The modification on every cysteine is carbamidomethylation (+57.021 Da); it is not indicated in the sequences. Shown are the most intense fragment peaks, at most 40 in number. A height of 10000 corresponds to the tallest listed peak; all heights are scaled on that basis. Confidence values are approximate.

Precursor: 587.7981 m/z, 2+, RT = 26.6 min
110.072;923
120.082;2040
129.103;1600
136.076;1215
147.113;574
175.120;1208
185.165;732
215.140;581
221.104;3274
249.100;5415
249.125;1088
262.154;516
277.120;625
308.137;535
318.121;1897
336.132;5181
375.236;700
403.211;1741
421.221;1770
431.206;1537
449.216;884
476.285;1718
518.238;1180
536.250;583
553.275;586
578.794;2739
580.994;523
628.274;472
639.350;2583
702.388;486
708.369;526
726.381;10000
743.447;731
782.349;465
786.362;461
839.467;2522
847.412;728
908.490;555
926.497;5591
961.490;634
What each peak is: 110.07 = imm(H); 136.08 = imm(Y); 175.12 = y1; 215.14 = int(TL); 221.10 = a2; 249.10 = b2; 262.15 = y2; 308.14 = a3; 318.12 = b3-H2O; 336.13 = b3; 375.24 = y3; 421.22 = a4; 431.21 = b4-H2O; 449.22 = b4; 476.29 = y4; 518.24 = b5-H2O; 536.25 = b5; 578.79 = precursor-H2O 2+; 639.35 = y5; 708.37 = y6-H2O; 726.38 = y6; 782.35 = b7-H2O; 839.47 = y7; 908.49 = y8-H2O; 926.50 = y8
Call: [-17.0265]-QHSISYTLSR - 99%
Elemental formula: C51H79N15O17
Cleavages seen: 8 of 9
Order not fixed by the main ion series: Q1-H2

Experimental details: The sample comes from Homo sapiens. The method of fragmentation was HCD.